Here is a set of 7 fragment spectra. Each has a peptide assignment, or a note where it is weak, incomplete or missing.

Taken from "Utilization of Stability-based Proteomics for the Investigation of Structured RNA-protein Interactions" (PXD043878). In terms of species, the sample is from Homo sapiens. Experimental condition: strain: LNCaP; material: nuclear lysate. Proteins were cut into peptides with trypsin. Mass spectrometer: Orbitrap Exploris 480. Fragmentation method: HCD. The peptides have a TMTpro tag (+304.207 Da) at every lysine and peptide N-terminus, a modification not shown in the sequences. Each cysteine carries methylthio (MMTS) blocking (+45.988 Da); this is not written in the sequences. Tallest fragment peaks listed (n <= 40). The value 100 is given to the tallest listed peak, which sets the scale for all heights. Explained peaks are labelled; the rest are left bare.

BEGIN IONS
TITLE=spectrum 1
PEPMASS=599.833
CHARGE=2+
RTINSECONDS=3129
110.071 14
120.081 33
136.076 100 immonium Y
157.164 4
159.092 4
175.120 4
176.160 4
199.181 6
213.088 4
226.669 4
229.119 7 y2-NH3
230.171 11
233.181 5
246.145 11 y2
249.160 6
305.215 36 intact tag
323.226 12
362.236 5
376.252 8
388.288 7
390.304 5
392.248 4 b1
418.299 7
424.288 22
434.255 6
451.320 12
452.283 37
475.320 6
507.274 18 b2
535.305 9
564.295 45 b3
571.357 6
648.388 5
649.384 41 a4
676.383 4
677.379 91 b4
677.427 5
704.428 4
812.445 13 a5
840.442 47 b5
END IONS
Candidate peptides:
- SDGIYIIN (98%)
Chemical formula: C48[13C]7H88N10[15N]2O17

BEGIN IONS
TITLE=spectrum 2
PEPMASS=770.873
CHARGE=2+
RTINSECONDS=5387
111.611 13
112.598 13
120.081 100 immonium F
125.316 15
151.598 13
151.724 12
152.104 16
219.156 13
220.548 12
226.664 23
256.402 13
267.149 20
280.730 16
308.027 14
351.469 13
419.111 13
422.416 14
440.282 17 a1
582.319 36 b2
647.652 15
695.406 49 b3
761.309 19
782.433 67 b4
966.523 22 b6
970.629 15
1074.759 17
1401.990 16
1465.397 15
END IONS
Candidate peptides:
- YNLSPSIFFC (50%)

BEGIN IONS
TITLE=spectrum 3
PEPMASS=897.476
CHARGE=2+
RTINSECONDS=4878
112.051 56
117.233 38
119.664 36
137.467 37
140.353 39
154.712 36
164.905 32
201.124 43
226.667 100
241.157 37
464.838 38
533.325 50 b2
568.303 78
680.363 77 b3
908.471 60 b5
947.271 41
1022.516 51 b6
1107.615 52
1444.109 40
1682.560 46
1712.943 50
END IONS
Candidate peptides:
- VEM(+15.99)LDNLLDIEVA (75%)

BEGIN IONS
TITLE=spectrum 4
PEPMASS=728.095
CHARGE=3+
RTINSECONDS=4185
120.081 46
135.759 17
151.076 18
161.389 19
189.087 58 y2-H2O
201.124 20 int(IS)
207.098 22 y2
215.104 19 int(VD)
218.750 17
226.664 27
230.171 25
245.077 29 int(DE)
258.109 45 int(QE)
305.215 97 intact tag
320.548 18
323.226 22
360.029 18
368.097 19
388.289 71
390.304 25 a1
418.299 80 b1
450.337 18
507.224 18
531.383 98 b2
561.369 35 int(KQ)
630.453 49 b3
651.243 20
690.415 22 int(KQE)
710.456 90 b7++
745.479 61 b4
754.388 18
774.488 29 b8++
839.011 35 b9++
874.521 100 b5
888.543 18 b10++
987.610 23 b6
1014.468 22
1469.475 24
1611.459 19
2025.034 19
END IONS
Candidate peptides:
- IIVDELKQEVISTS (99%)
Chemical formula: C85[13C]14H170N18[15N]4O31
Species: Homo sapiens

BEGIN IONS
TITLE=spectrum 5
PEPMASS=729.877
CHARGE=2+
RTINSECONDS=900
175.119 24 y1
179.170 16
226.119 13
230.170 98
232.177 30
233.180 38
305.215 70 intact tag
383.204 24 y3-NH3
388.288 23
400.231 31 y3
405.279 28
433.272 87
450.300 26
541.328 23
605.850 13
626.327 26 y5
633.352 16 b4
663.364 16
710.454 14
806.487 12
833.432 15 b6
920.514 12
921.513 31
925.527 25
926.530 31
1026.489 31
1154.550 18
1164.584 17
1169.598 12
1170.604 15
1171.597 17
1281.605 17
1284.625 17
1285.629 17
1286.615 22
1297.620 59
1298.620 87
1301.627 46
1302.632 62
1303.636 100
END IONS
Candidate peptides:
- AEGAAEPEPQR (60%)

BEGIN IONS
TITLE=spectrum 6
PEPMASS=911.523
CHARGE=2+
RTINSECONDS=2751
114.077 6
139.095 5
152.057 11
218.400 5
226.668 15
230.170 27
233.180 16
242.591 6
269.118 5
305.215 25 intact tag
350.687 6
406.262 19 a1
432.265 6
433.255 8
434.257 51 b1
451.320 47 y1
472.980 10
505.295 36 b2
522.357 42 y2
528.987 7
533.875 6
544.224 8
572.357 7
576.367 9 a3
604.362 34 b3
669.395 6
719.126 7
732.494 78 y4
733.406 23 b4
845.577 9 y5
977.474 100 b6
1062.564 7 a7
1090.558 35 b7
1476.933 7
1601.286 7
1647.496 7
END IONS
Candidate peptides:
- EAVEEDIPIAK (99%)
Chemical formula: C69[13C]14H138N14[15N]4O26
Species: Homo sapiens

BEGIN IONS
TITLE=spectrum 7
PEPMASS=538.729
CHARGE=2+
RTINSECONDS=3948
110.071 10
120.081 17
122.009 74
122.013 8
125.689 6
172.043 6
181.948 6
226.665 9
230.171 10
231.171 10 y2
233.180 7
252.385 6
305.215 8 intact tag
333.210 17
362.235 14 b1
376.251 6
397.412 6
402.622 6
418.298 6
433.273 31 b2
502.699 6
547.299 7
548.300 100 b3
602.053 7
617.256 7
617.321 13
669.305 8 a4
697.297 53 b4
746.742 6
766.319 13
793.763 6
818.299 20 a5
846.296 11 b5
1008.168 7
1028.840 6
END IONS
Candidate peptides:
- GADCCVL (95%)
Chemical formula: C36[13C]7H74N8[15N]2O13S4
Species: Homo sapiens